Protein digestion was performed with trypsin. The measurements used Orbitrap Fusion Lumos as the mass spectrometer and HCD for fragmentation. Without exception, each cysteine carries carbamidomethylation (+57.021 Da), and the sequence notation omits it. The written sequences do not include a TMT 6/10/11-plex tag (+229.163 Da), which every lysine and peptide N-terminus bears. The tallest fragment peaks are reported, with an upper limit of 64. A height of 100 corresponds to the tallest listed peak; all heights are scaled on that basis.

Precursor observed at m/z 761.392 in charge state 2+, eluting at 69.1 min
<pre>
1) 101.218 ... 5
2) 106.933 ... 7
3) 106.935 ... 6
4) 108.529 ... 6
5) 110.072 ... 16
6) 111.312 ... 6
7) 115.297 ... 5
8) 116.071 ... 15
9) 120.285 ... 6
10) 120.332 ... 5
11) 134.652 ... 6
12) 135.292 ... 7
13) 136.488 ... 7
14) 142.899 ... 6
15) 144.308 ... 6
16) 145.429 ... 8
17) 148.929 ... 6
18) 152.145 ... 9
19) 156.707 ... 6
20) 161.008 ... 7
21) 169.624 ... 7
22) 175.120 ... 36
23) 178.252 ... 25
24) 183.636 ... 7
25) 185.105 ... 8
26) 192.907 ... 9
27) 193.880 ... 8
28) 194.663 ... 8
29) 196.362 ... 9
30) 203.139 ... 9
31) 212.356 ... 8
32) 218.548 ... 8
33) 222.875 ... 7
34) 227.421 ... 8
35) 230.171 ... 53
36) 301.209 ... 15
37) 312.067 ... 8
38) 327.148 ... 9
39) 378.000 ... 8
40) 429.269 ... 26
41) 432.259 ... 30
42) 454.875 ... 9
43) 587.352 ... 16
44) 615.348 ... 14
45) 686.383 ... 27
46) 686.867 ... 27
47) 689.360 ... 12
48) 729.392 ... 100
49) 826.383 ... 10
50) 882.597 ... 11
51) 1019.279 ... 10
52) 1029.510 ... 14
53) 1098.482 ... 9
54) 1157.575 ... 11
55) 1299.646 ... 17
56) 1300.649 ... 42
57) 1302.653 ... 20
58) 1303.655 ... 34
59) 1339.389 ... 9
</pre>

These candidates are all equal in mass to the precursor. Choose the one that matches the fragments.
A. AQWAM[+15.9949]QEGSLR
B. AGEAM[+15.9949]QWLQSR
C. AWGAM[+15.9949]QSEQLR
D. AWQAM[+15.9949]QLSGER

AQWAM[+15.9949]QEGSLR, candidate A. Series b and y, matched ions: 7 for A, 3 for B, 3 for C and 5 for D.

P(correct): 0.99
Peak assignments: 175.120 -> y1, 230.171 -> cleaved tag, 301.209 -> b1, 429.269 -> b2, 432.259 -> y4, 587.352 -> a3, 615.348 -> b3, 686.383 -> b4, 689.360 -> y6, 729.392 -> parent-64(2+), 1029.510 -> y9-64, 1157.575 -> y10-64